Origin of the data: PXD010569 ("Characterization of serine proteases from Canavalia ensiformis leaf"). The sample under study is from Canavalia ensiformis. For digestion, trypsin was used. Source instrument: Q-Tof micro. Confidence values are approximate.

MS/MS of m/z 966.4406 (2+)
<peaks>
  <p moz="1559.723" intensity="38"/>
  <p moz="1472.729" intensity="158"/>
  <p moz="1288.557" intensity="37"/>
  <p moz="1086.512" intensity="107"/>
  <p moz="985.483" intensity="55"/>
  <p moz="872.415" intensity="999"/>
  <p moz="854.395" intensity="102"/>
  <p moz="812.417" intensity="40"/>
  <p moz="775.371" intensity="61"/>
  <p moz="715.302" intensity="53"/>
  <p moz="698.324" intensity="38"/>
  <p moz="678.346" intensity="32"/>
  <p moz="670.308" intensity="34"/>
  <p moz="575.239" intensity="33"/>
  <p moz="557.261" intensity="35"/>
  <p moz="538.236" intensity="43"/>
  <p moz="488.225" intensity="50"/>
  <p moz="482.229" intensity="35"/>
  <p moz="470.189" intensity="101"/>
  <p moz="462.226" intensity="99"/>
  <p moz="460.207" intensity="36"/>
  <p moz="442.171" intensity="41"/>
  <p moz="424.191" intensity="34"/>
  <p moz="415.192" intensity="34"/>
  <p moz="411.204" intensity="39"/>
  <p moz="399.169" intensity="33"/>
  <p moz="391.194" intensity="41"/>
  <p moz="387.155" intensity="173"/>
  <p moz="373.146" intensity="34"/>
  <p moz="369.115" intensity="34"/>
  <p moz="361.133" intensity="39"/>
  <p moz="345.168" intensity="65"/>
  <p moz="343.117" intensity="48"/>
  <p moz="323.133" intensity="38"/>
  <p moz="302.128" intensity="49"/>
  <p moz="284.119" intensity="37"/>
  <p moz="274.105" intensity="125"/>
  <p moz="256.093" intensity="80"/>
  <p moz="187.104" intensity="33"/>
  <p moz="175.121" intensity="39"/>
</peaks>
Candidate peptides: {"ASDVSPSSDTLPPSEASER": "99%"}
Chemical formula: C78H126N22O35
Precursor mass error: -4.6 ppm
Intensity explained: 69%
Protein match: Carbonic anhydrase (VNO77_35485, A0AAN9PZ11)
Measured neutral mass: 1930.867 Da
Order not shown by the fragments: A1-D3, S8-D9, P13-E15, S17-E18
Fragment annotation: 175.121 = y1, 256.093 = b3-H2O, 274.105 = b3, 387.155 = int PSSD, 391.194 = y3, 460.207 = b5, 462.226 = y4, 482.229 = int PPSEA, 557.261 = b6, 775.371 = y7, 854.395 = y8-H2O, 872.415 = y8, 985.483 = y9, 1086.512 = y10, 1288.557 = y12, 1472.729 = y14, 1559.723 = y15